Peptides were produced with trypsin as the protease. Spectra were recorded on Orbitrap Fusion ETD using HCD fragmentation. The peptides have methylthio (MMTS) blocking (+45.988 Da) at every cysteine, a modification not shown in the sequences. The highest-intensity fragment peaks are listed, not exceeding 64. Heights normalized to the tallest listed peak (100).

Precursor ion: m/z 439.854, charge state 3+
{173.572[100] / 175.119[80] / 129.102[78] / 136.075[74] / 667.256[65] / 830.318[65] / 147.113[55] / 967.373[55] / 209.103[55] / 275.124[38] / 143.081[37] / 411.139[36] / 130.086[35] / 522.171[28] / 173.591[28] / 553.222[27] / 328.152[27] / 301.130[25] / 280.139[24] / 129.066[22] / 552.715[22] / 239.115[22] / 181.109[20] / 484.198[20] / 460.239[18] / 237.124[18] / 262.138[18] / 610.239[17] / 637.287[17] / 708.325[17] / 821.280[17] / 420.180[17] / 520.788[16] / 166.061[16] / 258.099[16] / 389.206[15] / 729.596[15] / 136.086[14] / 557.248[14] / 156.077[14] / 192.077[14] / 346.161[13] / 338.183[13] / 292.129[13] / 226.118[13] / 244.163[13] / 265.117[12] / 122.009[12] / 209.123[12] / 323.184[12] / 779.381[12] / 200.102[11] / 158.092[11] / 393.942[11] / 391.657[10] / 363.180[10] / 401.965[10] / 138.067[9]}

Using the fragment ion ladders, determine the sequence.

Charge 3+ and m/z 439.854 put the neutral mass of the precursor at 1316.540 Da.

y series from the C-terminal end, starting value H2O + H+ (19.018):
y1 147.113: +128.095 = K
y2 262.138: +115.025 = D
y3 411.139: +149.001 = C(+45.99)
y5 610.239: +199.100 = a gap that fits A + Q (order open)
y6 667.256: +57.017 = G
y7 830.318: +163.062 = Y
y8 967.373: +137.055 = H
Whole peptide (MH+) minus the last y ion: 350.17 = a gap (residues unknown)

b series, read from the N-terminus, starting from a proton (1.007):
b2 143.081: +142.074 = perhaps A + A
b 708.325: +565.244 = a gap (residues unknown)

Across the two ladders, b 143.081 to the complement of y 967.373: 208.10 = a gap that fits A + H (order open)

From these steps alone: [142.074 Da][208.10 Da]HYG[199.100 Da]CDK.

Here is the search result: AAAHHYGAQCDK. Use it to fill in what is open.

AA weighs 142.074, for the gap of 142.074.
AH weighs 208.096, for the gap of 208.10.
AQ weighs 199.096, for the gap of 199.100.
The peptide's calculated mass is 1316.539 Da.

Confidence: very strong
Interpreted peaks: 129.10 y1-H2O | 136.08 Imm-Y | 667.26 y6 | 830.32 y7 | 147.11 y1 | 967.37 y8 | 143.08 b2 | 411.14 y3 | 130.09 y1-NH3 | 522.17 y4-NH3 | 280.14 internal AAH | 552.72 y9 2+ | 484.20 y8 2+ | 262.14 y2 | 610.24 y5 | 708.33 b7 | 346.16 internal AHH | 292.13 internal YGA